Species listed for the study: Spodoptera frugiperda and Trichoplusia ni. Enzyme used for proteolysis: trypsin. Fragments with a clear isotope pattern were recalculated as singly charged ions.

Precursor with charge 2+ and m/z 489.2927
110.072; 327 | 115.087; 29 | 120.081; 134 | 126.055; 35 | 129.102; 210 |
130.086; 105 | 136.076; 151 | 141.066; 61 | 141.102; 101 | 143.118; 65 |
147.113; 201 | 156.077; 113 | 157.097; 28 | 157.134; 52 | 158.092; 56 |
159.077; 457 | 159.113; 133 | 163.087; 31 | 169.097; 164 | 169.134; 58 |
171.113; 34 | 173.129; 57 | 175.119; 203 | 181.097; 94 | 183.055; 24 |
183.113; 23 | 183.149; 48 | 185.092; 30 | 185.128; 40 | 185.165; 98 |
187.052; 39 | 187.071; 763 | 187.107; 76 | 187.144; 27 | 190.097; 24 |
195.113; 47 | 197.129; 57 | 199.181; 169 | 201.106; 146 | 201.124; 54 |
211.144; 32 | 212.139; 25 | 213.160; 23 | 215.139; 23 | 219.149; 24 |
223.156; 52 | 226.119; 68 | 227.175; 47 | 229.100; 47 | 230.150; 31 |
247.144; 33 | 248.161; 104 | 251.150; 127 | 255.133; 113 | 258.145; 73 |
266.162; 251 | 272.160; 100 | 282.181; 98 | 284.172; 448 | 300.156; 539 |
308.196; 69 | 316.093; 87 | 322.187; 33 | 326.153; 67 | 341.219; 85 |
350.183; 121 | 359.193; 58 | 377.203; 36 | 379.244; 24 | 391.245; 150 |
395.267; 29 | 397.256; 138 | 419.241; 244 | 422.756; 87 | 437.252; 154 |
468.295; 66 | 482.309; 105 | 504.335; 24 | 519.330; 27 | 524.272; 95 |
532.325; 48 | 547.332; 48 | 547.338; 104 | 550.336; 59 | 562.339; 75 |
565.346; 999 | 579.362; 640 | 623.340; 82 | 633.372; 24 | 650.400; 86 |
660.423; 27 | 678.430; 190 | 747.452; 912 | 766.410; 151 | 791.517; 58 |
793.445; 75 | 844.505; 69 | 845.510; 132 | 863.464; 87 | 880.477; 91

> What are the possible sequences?
DALLPALHK
Posterior probability: 99%
Alternatives: nothing close

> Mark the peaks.
147.11 → y1+ +K
284.17 → y2+ +H
397.26 → y3+ +L
468.30 → y4+ +A
565.35 → y5+ +P
678.43 → y6+ +L
791.52 → y7+ +L
187.07 → b2+ +DA
300.16 → b3+ +L
129.10 → y1-H2O+
130.09 → y1-NH3+
266.16 → y2-H2O+
379.24 → y3-H2O+
159.08 → a2+
272.16 → a3+
282.18 → int. LPA
322.19 → int. ALH
395.27 → int. ALLP
419.24 → int. PALH
110.07 → imm. H